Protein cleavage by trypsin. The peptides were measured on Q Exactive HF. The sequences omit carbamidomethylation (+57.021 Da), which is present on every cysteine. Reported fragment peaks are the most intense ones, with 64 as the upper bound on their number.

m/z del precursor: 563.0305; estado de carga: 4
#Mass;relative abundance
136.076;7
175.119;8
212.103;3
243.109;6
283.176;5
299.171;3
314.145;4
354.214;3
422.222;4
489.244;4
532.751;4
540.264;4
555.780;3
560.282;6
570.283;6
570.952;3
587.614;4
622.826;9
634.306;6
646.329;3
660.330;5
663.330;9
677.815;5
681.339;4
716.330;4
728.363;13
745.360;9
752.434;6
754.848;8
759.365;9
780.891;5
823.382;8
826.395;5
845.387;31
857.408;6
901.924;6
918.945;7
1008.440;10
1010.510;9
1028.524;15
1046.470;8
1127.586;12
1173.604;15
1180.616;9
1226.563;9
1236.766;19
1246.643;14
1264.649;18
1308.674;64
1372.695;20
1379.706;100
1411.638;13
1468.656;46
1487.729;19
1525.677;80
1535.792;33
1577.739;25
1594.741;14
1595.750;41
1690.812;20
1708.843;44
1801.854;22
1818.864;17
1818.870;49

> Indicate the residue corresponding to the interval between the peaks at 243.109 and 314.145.
The peaks are 71.036 apart, matching alanine (A) with residue mass 71.037.

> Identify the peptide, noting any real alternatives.
#1 GGQAVQLSEDHVPDREAERR (prob. 0.99)

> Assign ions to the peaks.
| m/z | ion |
|---|---|
| 1818.870 | y15-H2O |
| 1708.843 | y14 |
| 1595.750 | y13 |
| 1577.739 | y13-H2O |
| 1690.812 | y14-H2O |
| 1264.649 | y10 |
| 1028.524 | y8 |
| 1246.643 | y10-H2O |
| 1127.586 | y9 |
| 1010.510 | y8-H2O |
| 175.119 | y1 |
| 918.945 | y15++ |
| 570.283 | y14+++ |
| 243.109 | b3 |
| 681.339 | y11-H2O++ |
| 314.145 | b4 |
| 422.222 | y10+++ |
| 299.171 | QAV internal |
| 555.780 | y9-NH3++ |

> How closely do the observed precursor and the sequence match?
Error in ppm: -0.7 (calculated m/z 563.0309).